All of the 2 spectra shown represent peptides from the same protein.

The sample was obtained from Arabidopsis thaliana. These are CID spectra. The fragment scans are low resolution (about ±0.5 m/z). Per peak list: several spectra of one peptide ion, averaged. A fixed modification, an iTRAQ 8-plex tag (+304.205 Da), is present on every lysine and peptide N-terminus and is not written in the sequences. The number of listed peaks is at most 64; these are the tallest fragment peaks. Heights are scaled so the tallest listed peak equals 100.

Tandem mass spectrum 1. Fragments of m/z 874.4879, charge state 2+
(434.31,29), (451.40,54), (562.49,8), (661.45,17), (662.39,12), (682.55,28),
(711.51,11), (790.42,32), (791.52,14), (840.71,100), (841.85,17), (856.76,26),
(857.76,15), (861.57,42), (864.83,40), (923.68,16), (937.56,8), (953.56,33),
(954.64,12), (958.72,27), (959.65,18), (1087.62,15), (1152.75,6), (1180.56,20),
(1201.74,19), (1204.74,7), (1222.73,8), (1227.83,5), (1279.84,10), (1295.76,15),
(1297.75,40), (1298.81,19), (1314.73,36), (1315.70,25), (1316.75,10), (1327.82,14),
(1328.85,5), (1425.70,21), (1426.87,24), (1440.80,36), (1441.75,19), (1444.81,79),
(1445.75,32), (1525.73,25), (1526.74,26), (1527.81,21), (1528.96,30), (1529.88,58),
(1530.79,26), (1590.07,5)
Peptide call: ELNEYLSSGK
Match probability: 99%
Matched peaks:
(434.31,29) b1, (451.40,54) y1, (562.49,8) ?, (661.45,17) b3, (662.39,12) ?, (682.55,28) y4,
(711.51,11) ?, (790.42,32) b4, (791.52,14) b4 M+1, (840.71,100) ?, (841.85,17) ?, (856.76,26) ?,
(857.76,15) ?, (861.57,42) ?, (864.83,40) ?, (923.68,16) ?, (937.56,8) ?, (953.56,33) b5,
(954.64,12) b5 M+1, (958.72,27) y6, (959.65,18) y6 M+1, (1087.62,15) y7, (1152.75,6) ?, (1180.56,20) ?,
(1201.74,19) y8, (1204.74,7) ?, (1222.73,8) b8-H2O, (1227.83,5) ?, (1279.84,10) ?, (1295.76,15) ?,
(1297.75,40) b9, (1298.81,19) b9 M+1, (1314.73,36) y9, (1315.70,25) y9 M+1, (1316.75,10) ?, (1327.82,14) ?,
(1328.85,5) ?, (1425.70,21) ?, (1426.87,24) ?, (1440.80,36) ?, (1441.75,19) ?, (1444.81,79) ?,
(1445.75,32) ?, (1525.73,25) ?, (1526.74,26) ?, (1527.81,21) ?, (1528.96,30) ?, (1529.88,58) ?,
(1530.79,26) ?, (1590.07,5) ?

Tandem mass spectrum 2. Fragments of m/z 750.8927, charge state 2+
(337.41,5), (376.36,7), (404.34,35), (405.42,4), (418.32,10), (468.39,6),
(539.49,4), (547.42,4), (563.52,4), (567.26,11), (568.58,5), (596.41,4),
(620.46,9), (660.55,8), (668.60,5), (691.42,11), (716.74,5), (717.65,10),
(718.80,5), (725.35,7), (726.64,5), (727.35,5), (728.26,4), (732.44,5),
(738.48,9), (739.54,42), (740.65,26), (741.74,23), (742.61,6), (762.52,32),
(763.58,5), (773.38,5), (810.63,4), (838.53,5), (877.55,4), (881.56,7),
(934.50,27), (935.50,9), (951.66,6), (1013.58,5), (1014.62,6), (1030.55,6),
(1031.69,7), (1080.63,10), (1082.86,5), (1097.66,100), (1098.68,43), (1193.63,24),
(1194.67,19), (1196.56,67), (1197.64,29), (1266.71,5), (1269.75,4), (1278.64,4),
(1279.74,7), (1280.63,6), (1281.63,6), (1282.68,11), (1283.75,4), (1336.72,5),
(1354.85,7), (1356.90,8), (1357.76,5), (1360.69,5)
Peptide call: VYGDAAGSMLGR
Match probability: 99%
Matched peaks:
(337.41,5) ?, (376.36,7) a1, (404.34,35) b1, (405.42,4) b1 M+1, (418.32,10) ?, (468.39,6) ?,
(539.49,4) a2, (547.42,4) ?, (563.52,4) y5, (567.26,11) b2, (568.58,5) ?, (596.41,4) a3,
(620.46,9) y6, (660.55,8) ?, (668.60,5) ?, (691.42,11) y7, (716.74,5) ?, (717.65,10) ?,
(718.80,5) ?, (725.35,7) ?, (726.64,5) ?, (727.35,5) ?, (728.26,4) ?, (732.44,5) ?,
(738.48,9) ?, (739.54,42) b4, (740.65,26) b4 M+1, (741.74,23) ?, (742.61,6) ?, (762.52,32) y8,
(763.58,5) y8 M+1, (773.38,5) ?, (810.63,4) b5, (838.53,5) ?, (877.55,4) y9, (881.56,7) b6,
(934.50,27) y10, (935.50,9) y10 M+1, (951.66,6) ?, (1013.58,5) ?, (1014.62,6) ?, (1030.55,6) ?,
(1031.69,7) ?, (1080.63,10) y11-NH3, (1082.86,5) ?, (1097.66,100) y11, (1098.68,43) y11 M+1, (1193.63,24) ?,
(1194.67,19) ?, (1196.56,67) ?, (1197.64,29) ?, (1266.71,5) ?, (1269.75,4) b10, (1278.64,4) ?,
(1279.74,7) ?, (1280.63,6) ?, (1281.63,6) ?, (1282.68,11) ?, (1283.75,4) ?, (1336.72,5) ?,
(1354.85,7) ?, (1356.90,8) ?, (1357.76,5) ?, (1360.69,5) ?

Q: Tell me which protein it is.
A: Chaperone protein ClpB3, chloroplastic (CLPB3, Q9LF37).

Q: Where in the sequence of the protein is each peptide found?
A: VYGDAAGSMLGR (150-161), ELNEYLSSGK (595-604).

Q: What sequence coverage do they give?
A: They cover 22 of 968 residues (2%).